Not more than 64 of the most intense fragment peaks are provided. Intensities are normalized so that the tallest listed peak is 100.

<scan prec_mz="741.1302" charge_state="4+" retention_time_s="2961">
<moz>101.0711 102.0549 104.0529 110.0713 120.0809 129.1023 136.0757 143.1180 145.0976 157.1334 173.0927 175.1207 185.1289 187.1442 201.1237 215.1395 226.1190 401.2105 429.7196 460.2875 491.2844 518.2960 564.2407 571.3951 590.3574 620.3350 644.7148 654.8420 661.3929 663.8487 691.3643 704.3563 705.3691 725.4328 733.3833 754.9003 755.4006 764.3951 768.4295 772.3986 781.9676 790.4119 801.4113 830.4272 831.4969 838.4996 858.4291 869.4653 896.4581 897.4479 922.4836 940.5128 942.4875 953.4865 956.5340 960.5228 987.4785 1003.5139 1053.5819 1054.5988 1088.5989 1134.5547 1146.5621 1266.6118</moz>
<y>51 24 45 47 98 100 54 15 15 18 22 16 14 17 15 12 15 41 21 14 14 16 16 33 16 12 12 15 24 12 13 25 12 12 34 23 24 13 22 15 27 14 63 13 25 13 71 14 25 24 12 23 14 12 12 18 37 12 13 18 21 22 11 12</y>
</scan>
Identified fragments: 175.1207 [y1 +R], 518.2960 [y4 +ELT], 704.3563 [y6 +GE], 801.4113 [y7 +P], 401.2105 [y7^2], 858.4291 [y8 +G], 429.7196 [y8^2], 987.4785 [y9 +E], 1134.5547 [y10 +F], 185.1289 [b2 +AL], 869.4653 [b8], 940.5128 [b9 +A], 1053.5819 [b10 +L], 620.3350 [b12^2 +GE], 663.8487 [b13^2 +S], 654.8420 [b13-H2O^2], 754.9003 [b15-H2O^2], 755.4006 [b15-NH3^2], 790.4119 [b16-H2O^2], 157.1334 [a2], 187.1442 [internal LT-CO], 201.1237 [internal SL], 215.1395 [internal LT], 101.0711 [imm(Q)], 102.0549 [imm(E)], 104.0529 [imm(M)], 120.0809 [imm(F)]
Sequence: ALIEQADKALGESLSAVMFEGPGEELTR (highly likely, 90%)
Precursor mass error: +3.9 ppm
Cleavages seen: 13 of 27
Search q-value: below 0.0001
Protein's organism: Akkermansia muciniphila
Precursor neutral mass: 2960.492 Da
Residues whose order the peaks leave open: A1-L2, I3-K8, G11-E12, L14-M18, G23-E24, E25-T27
Likely co-fragmented peptide: NKEPVSLPVKFPLLLAQGAEGIAVGLSSK (4+), giving 491.2844 [y5], 661.3929 [y7], 768.4295 [b7], 831.4969 [y9], 1088.5989 [y12]

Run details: The sample is from Akkermansia muciniphila ATCC BAA-835. Sample conditions: strain: MucT (ATCC BAA-835); material: cells; medium: basal medium; treatment: vehicle control; time: 21 h. The proteins underwent trypsin digestion. Instrument: Orbitrap Exploris 480; fragmentation: HCD.